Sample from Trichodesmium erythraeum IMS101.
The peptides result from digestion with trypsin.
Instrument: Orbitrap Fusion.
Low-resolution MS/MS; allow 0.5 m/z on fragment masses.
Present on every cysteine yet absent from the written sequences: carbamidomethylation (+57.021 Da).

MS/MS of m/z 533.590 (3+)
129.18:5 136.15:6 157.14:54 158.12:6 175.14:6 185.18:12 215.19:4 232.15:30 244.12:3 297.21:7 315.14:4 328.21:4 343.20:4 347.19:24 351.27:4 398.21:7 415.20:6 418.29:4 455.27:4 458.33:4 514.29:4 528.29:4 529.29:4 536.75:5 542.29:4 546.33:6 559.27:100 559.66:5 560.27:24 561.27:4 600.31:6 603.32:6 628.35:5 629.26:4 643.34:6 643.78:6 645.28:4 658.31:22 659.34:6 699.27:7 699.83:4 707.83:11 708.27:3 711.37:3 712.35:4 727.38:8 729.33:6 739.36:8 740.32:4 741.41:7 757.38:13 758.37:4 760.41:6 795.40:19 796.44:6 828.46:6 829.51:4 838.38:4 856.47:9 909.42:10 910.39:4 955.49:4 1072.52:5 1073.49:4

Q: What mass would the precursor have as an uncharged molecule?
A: The m/z less the proton mass (1.00728), all multiplied by 3, is 1597.748 Da.

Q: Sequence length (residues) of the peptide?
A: Peptide length = 15 residues.

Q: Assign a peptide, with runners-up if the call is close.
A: AIEGGVYNHVPDDGR, probability 0.99

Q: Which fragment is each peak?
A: 136.15 imm. Y, 157.14 a2 or y1-18, 175.14 y1, 185.18 b2, 232.15 y2, 347.19 y3, 398.21 y7^2+, 455.27 y8^2+, 536.75 y9^2+, 542.29 y5-17, 559.27 y5, 643.34 y12^2+, 658.31 y6, 659.34 y6 isotope, 707.83 y13^2+, 795.40 y7, 796.44 y7 isotope, 909.42 y8, 910.39 y8 isotope, 1072.52 y9, 1073.49 y9 isotope